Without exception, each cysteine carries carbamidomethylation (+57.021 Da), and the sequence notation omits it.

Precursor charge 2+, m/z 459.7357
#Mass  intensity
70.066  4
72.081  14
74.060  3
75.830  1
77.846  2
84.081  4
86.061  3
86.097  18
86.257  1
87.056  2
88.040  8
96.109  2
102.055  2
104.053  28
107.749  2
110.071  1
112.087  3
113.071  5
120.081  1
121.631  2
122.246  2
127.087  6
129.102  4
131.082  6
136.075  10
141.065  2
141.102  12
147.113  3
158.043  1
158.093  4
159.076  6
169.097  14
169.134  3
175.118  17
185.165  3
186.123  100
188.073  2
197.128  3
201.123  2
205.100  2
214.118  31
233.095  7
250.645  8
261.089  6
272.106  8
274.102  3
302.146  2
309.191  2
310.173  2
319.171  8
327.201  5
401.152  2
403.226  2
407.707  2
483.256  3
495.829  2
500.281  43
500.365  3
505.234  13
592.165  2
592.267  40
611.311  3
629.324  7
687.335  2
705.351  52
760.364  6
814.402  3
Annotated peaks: 186.123 (a2); 705.351 (y7); 592.267 (y6); 214.118 (b2); 86.097 (imm(L/I)); 175.118 (y1); 72.081 (imm(V)); 505.234 (y5); 319.171 (y3); 327.201 (b3); 158.093 (y1-NH3); 274.102 (int. SGE); 112.087 (imm(R-NH3)); 309.191 (b3-H2O); 302.146 (y3-NH3); 687.335 (b7); 87.056 (a1); 201.123 (int. LS); 102.055 (imm(E)); 310.173 (b3-NH3)
Candidates: {"NVLSGESGR": "99%"}
Modified residues: none
Chemical formula: C36H63N13O15
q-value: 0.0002
Source protein: Rieske domain-containing protein (ASPBRDRAFT_43625, A0A1L9UKJ0)
Residues: 71-79
Observed mass: 917.457 Da
Stretches of unproven order: N1-V2, G5-E6
Looks chimeric with: GTMEPVER, charge 2, m/z 459.72; its peaks: 159.076 (b2); 403.226 (y3); 500.281 (y4); 629.324 (y5); 760.364 (y6)

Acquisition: This one is from Aspergillus brasiliensis CBS 101740. Proteins briefly migrated in SDS-PAGE, excised as a single band, cysteines alkylated, trypsin digested; label-free LC-MS/MS on a Q Exactive HF. Sample conditions: strain: CBS 101740; material: conidia; treatment: pulsed light; dose: 1.24 J/cm2. Digestion protease: trypsin. MS used: Q Exactive HF.